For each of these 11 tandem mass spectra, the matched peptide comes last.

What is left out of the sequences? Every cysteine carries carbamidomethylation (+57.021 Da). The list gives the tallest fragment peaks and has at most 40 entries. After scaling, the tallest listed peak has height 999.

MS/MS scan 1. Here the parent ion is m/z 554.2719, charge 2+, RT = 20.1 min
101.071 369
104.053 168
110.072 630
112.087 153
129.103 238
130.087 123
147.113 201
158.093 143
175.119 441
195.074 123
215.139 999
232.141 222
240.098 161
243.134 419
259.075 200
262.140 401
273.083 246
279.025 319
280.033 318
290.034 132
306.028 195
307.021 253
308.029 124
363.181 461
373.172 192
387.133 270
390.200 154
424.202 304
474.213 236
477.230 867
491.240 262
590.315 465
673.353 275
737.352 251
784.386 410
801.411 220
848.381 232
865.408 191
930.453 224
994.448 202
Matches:
  IEQM(ox)LSQDK (confidence 99%)
Annotation: 101.071 is imm. Q; 104.053 is imm. M; 129.103 is y1-H2O; 130.087 is y1-NH3; 147.113 is y1; 215.139 is a2; 243.134 is b2; 262.140 is y2; 373.172 is y3-NH3; 390.200 is y3; 424.202 is y7-H2O++; 477.230 is y4; 590.315 is y5; 673.353 is y6-CH4SO; 737.352 is y6; 801.411 is y7-CH4SO; 848.381 is y7-NH3; 865.408 is y7; 930.453 is y8-CH4SO; 994.448 is y8

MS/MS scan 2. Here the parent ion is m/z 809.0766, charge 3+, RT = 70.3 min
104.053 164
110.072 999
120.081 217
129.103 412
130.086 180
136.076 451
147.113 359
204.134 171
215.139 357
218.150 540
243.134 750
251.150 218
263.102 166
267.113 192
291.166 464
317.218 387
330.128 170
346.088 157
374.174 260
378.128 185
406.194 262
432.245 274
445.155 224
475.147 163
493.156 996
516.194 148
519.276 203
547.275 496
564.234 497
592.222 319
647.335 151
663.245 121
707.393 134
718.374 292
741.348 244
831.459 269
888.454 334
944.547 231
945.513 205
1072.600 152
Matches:
  LEMYLHEAQTHQLLAQLDSGK (confidence 99%)
Annotation: 104.053 is imm. M; 110.072 is imm. H; 129.103 is y1-H2O; 130.086 is y1-NH3; 136.076 is imm. Y; 147.113 is y1; 204.134 is y2; 215.139 is a2; 243.134 is b2; 251.150 is LH internal; 291.166 is y3; 374.174 is b3; 406.194 is y4; 519.276 is y5; 647.335 is y6; 718.374 is y7; 741.348 is b12++; 831.459 is y8; 888.454 is y16++; 944.547 is y9; 1072.600 is y10

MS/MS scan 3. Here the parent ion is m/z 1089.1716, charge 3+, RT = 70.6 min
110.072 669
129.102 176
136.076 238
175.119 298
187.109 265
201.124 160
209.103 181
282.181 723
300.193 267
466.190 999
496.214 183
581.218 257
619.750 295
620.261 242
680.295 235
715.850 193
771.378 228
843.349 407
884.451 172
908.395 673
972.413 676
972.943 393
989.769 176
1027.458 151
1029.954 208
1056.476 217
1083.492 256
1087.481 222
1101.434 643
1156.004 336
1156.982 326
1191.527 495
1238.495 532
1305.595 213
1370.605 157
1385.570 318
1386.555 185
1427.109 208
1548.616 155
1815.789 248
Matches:
  VSILDENIAHDDKPGLYFHEEYVDMCR (confidence 99%)
Annotation: 110.072 is imm. H; 136.076 is imm. Y; 175.119 is y1; 187.109 is b2; 201.124 is SI internal; 209.103 is AH internal; 282.181 is b3-H2O; 300.193 is b3; 466.190 is y3; 496.214 is HDDK internal; 581.218 is y4; 619.750 is y9++; 680.295 is y5; 771.378 is b7; 843.349 is y6; 908.395 is y14++; 1029.954 is y16++; 1083.492 is precursor-NH3+++; 1087.481 is y17++; 1101.434 is y8; 1156.004 is y18++; 1191.527 is y19++; 1238.495 is y9; 1305.595 is b12-NH3; 1385.570 is y10; 1427.109 is y23++; 1548.616 is y11; 1815.789 is y14

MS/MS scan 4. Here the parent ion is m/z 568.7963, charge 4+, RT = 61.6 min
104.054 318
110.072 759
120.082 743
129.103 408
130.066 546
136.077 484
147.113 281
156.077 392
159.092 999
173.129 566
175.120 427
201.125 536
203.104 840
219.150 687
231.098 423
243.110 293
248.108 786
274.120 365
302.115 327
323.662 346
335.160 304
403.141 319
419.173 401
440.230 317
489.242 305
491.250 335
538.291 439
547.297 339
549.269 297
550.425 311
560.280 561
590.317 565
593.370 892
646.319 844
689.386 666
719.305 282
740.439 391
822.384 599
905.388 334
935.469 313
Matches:
  HRYPDLPITVTTMTPTGSER (confidence 90%)
Annotation: 104.054 is imm. M; 110.072 is imm. H; 136.077 is imm. Y; 175.120 is y1; 323.662 is y6++; 335.160 is b5++; 440.230 is b7++; 538.291 is b9-H2O++; 547.297 is b9++; 549.269 is y5; 646.319 is y6

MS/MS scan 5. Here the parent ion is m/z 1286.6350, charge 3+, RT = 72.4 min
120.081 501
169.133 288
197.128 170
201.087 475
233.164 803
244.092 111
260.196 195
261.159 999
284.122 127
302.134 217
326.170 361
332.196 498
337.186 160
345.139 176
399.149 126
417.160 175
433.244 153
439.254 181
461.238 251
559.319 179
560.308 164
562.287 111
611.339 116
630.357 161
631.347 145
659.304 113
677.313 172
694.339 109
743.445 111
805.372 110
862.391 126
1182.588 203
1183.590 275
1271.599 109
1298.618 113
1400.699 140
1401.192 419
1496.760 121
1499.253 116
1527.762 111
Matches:
  FLAETDQGPVPVEITAVEDDHVVVDGNHMLAGQNLK (confidence 90%)
Annotation: 120.081 is imm. F; 169.133 is PV-CO internal; 197.128 is PV internal; 201.087 is AE internal; 233.164 is a2; 244.092 is DQ internal; 260.196 is y2; 261.159 is b2; 284.122 is AET-H2O internal; 302.134 is AET internal; 326.170 is PVE internal; 332.196 is b3; 345.139 is TDQ internal; 417.160 is AETD internal; 433.244 is a4; 439.254 is PVEI internal; 461.238 is b4; 559.319 is y5; 562.287 is b5; 611.339 is PVEITA internal; 630.357 is y6; 659.304 is b6-H2O; 677.313 is b6; 743.445 is y7; 805.372 is b7; 862.391 is b8; 1400.699 is y26++; 1401.192 is y26++ isotope; 1496.760 is b14

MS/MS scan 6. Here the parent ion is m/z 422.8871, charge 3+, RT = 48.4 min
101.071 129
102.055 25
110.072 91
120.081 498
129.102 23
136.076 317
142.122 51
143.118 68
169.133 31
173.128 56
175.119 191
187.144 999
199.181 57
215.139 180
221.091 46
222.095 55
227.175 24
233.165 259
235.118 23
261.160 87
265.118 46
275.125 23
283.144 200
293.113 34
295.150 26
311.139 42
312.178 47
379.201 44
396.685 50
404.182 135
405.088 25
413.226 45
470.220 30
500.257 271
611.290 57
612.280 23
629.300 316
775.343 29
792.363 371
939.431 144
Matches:
  TLIFYESTHR (confidence 99%)
Annotation: 102.055 is imm. E; 110.072 is imm. H; 120.081 is imm. F; 136.076 is imm. Y; 175.119 is y1; 187.144 is a2; 199.181 is LI-CO internal; 215.139 is b2; 227.175 is LI internal; 233.165 is IF-CO internal; 261.160 is IF internal; 265.118 is YE-CO internal; 283.144 is FY-CO internal; 293.113 is YE internal; 295.150 is y2-NH3; 311.139 is FY internal; 312.178 is y2; 396.685 is y6++; 413.226 is y3; 470.220 is y7++; 500.257 is y4; 611.290 is y5-H2O; 629.300 is y5; 775.343 is y6-NH3; 792.363 is y6; 939.431 is y7

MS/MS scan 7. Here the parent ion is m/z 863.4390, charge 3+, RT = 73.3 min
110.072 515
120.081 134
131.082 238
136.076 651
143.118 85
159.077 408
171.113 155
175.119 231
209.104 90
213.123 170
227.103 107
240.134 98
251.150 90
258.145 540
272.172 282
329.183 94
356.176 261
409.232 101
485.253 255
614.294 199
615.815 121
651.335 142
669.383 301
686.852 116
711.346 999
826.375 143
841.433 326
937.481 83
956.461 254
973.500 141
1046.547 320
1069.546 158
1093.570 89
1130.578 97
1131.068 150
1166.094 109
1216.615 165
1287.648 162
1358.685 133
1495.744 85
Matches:
  SAVASEVAHQLHAAFLDGDFLHPR (confidence 99%)
Annotation: 110.072 is imm. H; 120.081 is imm. F; 131.082 is a2; 143.118 is AV-CO internal; 159.077 is b2; 171.113 is AV internal; 175.119 is y1; 209.104 is AH internal; 240.134 is b3-H2O; 251.150 is LH internal; 258.145 is b3; 272.172 is y2; 329.183 is b4; 409.232 is y3; 615.815 is b12++; 651.335 is b13++; 669.383 is y5; 686.852 is b14++; 841.433 is y7; 937.481 is y16++; 956.461 is y8; 1069.546 is y9; 1093.570 is b11; 1130.578 is y20++; 1166.094 is y21++; 1216.615 is y10; 1287.648 is y11; 1358.685 is y12; 1495.744 is y13

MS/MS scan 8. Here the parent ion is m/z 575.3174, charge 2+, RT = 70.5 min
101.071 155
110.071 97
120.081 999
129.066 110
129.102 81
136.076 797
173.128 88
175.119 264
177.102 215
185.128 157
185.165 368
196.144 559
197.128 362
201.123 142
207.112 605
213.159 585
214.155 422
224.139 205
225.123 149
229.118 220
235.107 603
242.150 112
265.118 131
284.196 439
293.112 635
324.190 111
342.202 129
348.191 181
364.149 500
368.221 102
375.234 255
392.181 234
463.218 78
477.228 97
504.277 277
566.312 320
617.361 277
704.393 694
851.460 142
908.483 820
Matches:
  QLGFSLESIR (confidence 99%)
Annotation: 101.071 is a1; 120.081 is imm. F; 173.128 is SL-CO internal; 175.119 is y1; 201.123 is SL internal; 207.112 is FS-CO internal; 214.155 is a2; 224.139 is b2-H2O; 225.123 is b2-NH3; 235.107 is FS internal; 242.150 is b2; 348.191 is FSL internal; 375.234 is y3; 504.277 is y4; 566.312 is precursor-H2O++; 617.361 is y5; 704.393 is y6; 851.460 is y7; 908.483 is y8

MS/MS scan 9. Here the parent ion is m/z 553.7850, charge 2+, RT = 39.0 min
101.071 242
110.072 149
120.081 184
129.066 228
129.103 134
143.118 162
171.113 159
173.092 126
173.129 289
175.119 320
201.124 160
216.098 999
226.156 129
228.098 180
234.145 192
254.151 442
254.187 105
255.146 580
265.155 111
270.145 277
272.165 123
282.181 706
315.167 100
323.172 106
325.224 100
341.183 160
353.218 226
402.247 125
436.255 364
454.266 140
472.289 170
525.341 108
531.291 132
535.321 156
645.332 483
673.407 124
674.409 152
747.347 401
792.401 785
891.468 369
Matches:
  TNVFNEQVR (confidence 99%)
Annotation: 101.071 is imm. Q; 120.081 is imm. F; 175.119 is y1; 216.098 is b2; 315.167 is b3; 323.172 is y5++; 402.247 is y3; 531.291 is y4; 645.332 is y5; 792.401 is y6; 891.468 is y7

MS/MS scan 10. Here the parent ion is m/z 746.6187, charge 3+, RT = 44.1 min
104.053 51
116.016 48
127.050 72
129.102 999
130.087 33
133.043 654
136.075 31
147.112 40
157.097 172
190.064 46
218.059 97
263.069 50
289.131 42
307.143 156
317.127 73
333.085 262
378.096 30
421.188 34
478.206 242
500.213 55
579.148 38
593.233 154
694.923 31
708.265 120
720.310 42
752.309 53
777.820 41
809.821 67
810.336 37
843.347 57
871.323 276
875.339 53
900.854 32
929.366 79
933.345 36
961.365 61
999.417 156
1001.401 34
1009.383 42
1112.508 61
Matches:
  GVCGDMDM(ox)DEIKYDDGNCK (confidence 98%)
Annotation: 104.053 is imm. M; 129.102 is a2; 130.087 is y1-NH3; 133.043 is imm. C(cam); 136.075 is imm. Y; 147.112 is y1; 157.097 is b2; 190.064 is CG-CO internal; 218.059 is CG internal; 263.069 is DM(ox) internal; 289.131 is a3; 307.143 is y2; 317.127 is b3; 333.085 is CGD internal; 378.096 is DM(ox)D internal; 421.188 is y3; 478.206 is y4; 500.213 is y8++; 593.233 is y5; 708.265 is y6; 720.310 is y12-CH4SO++; 752.309 is y12++; 777.820 is y13-CH4SO++; 809.821 is y13++; 843.347 is y14-CH4SO++; 871.323 is y7; 875.339 is y14++; 929.366 is y16-CH4SO++; 961.365 is y16++; 999.417 is y8; 1112.508 is y9

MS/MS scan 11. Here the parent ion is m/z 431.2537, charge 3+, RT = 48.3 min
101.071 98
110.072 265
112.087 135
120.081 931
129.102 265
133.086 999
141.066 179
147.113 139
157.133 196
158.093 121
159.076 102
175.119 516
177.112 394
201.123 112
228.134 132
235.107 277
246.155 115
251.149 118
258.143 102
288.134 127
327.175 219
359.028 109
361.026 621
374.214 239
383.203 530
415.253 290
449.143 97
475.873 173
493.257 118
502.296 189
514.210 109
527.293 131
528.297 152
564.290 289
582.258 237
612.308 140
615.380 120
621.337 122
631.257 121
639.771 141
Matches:
  IHGAANILNLQK (confidence 90%)
Annotation: 101.071 is imm. Q; 110.072 is imm. H; 129.102 is y1-H2O; 147.113 is y1; 251.149 is b2; 258.143 is y2-NH3; 502.296 is y4; 564.290 is b6; 615.380 is y5

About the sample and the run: Digestion was done with trypsin. Mass spectrometer: Q Exactive HF. Fragmentation method: HCD.